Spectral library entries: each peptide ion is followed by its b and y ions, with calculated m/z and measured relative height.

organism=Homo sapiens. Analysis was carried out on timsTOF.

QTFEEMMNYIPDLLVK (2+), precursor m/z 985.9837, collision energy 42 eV
230.114 49 b2
472.349 71 y4
635.267 59 b5
684.429 65 y6
766.308 45 b6
797.513 61 y7
960.576 51 y8
1205.660 38 y10
1287.538 36 b10
1594.786 100 y13

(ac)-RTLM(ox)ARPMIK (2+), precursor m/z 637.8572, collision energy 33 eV
300.167 25 b2
391.237 25 y3
413.251 100 b3
488.290 30 y4
560.286 48 b4
631.323 17 b5
787.424 23 b6
862.464 56 y7
975.548 15 y8
1015.518 20 b8
1076.595 40 y9
1128.602 25 b9

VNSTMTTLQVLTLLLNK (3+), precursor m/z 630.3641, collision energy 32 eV
374.240 92 y3
487.324 54 y4
600.408 38 y5
701.456 82 y6
735.334 89 b7
814.540 100 y7
913.608 42 y8
1041.667 79 y9
1075.545 59 b10
1255.798 45 y11

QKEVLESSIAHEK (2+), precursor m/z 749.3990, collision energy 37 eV
257.161 32 b2
386.203 20 b3
413.214 11 y3
484.251 22 y4
485.272 11 b4
597.336 42 y5
598.356 16 b5
684.367 45 y6
814.430 23 b7
900.442 37 y8
901.463 100 b8
1013.526 23 y9
1241.637 19 y11

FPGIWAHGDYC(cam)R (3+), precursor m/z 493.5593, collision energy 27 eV
439.682 100 y7^2
498.213 38 y3
532.722 93 y8^2
589.264 73 y9^2
617.775 77 y10^2
666.301 75 y11^2
670.261 64 y5
807.320 24 y6
878.357 70 y7
1064.437 34 y8

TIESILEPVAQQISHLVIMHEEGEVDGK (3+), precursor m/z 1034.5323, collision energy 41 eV
215.139 44 b2
319.161 51 y3
344.182 56 b3
431.214 54 b4
544.298 71 b5
604.294 34 y6
622.285 88 y11^2
657.382 25 b6
786.424 34 b7
862.379 38 y8
883.477 41 b8
999.438 46 y9
1025.007 58 y18^2
1060.526 49 y19^2
1158.586 77 y21^2
1223.108 97 y22^2
1279.650 100 y23^2
1379.708 50 y25^2
1444.229 53 y26^2

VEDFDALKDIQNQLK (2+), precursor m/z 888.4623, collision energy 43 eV
344.145 62 b3
388.255 78 y3
502.298 55 y4
606.241 45 b5
630.357 36 y5
677.278 63 b6
743.441 36 y6
858.468 100 y7
986.563 43 y8
1033.484 24 b9
1099.647 21 y9
1146.568 24 b10
1170.684 51 y10
1516.728 24 b13
1629.812 21 b14
1676.849 41 y14

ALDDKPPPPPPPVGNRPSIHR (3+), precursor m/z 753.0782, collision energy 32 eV
415.182 26 b4
543.277 46 b5
615.347 88 y11^2
760.926 58 y14^2
809.452 27 y15^2
857.979 100 y16^2
1042.058 49 b20^2

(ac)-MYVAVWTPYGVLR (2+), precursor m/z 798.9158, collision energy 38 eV
288.203 20 y2
337.122 44 b2
436.190 84 b3
444.293 10 y4
507.227 100 b4
606.296 44 b5
607.356 16 y5
704.409 18 y6
792.375 10 b6
805.457 60 y7
893.423 16 b7
991.536 54 y8
1090.604 19 y9
1161.641 29 y10
1260.710 35 y11

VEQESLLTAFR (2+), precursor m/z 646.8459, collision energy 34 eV
322.187 37 y2
357.177 97 b3
393.224 57 y3
486.219 46 b4
494.272 100 y4
573.251 41 b5
607.356 26 y5
720.440 34 y6
807.472 70 y7
936.515 67 y8
1064.573 16 y9
1193.616 17 y10

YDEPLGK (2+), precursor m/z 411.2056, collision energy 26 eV
204.134 34 y2
279.098 33 b2
317.218 51 y3
408.140 89 b3
414.271 100 y4
505.193 38 b4
543.314 54 y5
658.341 93 y6

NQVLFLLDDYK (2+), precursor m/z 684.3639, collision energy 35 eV
243.109 54 b2
342.177 51 b3
425.203 89 y3
455.261 51 b4
540.230 44 y4
602.330 48 b5
653.314 68 y5
766.398 72 y6
913.467 100 y7
1026.551 50 y8
1125.619 34 y9
1221.615 38 b10

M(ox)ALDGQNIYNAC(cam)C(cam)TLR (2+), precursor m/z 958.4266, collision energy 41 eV
447.191 100 b4
780.349 43 y6
859.398 71 b8
1057.455 52 y8
1170.539 26 y9
1469.662 47 y12

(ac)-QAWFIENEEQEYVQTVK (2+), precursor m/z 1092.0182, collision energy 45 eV
242.114 40 b2
347.229 77 y3
428.193 98 b3
475.287 50 y4
574.356 23 y5
575.261 27 b4
688.345 100 b5
737.419 38 y6
817.388 24 b6
866.462 32 y7
931.431 48 b7
994.520 24 y8
1060.473 28 b8
1123.563 26 y9
1189.516 50 b9
1252.606 31 y10
1366.649 33 y11
1446.617 19 b11
1495.691 40 y12